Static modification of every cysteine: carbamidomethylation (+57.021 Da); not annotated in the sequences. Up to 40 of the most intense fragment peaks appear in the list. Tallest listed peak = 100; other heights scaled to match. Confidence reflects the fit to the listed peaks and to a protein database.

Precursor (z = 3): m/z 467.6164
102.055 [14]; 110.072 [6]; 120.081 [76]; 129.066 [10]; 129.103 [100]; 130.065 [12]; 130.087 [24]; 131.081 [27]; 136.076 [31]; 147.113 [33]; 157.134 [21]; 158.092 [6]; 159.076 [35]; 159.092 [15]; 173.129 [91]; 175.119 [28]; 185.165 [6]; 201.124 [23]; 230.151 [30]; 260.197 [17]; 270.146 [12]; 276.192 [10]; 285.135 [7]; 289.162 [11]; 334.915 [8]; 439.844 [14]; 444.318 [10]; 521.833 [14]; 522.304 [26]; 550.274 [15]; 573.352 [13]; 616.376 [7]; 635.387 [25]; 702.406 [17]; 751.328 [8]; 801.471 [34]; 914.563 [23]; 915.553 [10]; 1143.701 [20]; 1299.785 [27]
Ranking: {"TGVTKLVEEALLK": "high"}
Share of listed intensity explained: 48%
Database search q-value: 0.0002
Protein match: Variant surface glycoprotein MITAT 1.2 (P26332)
Protein positions: 298-310
Organism: Trypanosoma brucei
Precursor neutral mass: 1399.827 Da
Peak annotations: 102.055 = imm(E) | 129.103 = y1-H2O | 130.087 = y1-NH3 | 131.081 = a2 | 147.113 = y1 | 159.076 = b2 | 230.151 = a3 | 260.197 = y2 | 444.318 = y4 | 521.833 = y9^2+ | 573.352 = y5 | 702.406 = y6 | 801.471 = y7 | 914.563 = y8 | 1143.701 = y10 | 1299.785 = y12

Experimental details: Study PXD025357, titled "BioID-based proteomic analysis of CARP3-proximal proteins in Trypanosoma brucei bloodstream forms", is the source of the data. The sample was obtained from Trypanosoma brucei. Sample conditions: material: cells; time: bloodstream form. Protease: trypsin. The data come from Q Exactive. Fragment peaks have been charge-reduced to 1+ wherever their charge could be determined.